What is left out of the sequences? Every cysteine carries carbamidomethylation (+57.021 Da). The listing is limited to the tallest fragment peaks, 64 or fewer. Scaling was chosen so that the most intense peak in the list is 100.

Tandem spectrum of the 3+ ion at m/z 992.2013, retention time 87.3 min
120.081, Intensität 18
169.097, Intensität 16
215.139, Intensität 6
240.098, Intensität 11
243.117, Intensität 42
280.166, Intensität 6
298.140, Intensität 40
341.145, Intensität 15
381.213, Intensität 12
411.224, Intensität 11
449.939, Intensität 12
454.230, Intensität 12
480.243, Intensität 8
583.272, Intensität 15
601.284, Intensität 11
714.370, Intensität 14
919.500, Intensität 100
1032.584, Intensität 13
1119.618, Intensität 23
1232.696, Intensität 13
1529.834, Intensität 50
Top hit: EQTIEIPSITFSVPAEISIPSFGALTAR (fairly confident)
Chemical formula: C135H216N32O43
Monoisotopic mass: 2973.5699 Da
Precursor error: +4.1 ppm
Intensity explained: 82%
Backbone bonds with an ion: 7 of 27
Protein match: Apolipoprotein B (APOB, A0A3Q2HRX3)
Location: 3851-3878
Protein's organism: Equus caballus
Precursor neutral mass: 2973.582 Da
Stretches of unproven order: E1-E5, P7-V13, P14-E16, P20-R28
Labelled peaks: Imm-F 120.081; int. PA 169.097; int. TI 215.139; b2-H2O+ 240.098; int. PAE 298.140; b3-H2O+ 341.145; int. PAEI 411.224; b4-H2O+ 454.230; b5-H2O+ 583.272; b5+ 601.284; b6+ 714.370; y9+ 919.500; y10+ 1032.584; y11+ 1119.618; y12+ 1232.696; y15+ 1529.834

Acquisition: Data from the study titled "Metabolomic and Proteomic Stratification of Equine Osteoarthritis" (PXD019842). In terms of species, the sample is from Equus caballus. Recorded for this sample: material: synovial fluid; extract: ProteoMiner depleted. The digesting enzyme was trypsin. Run on Q Exactive.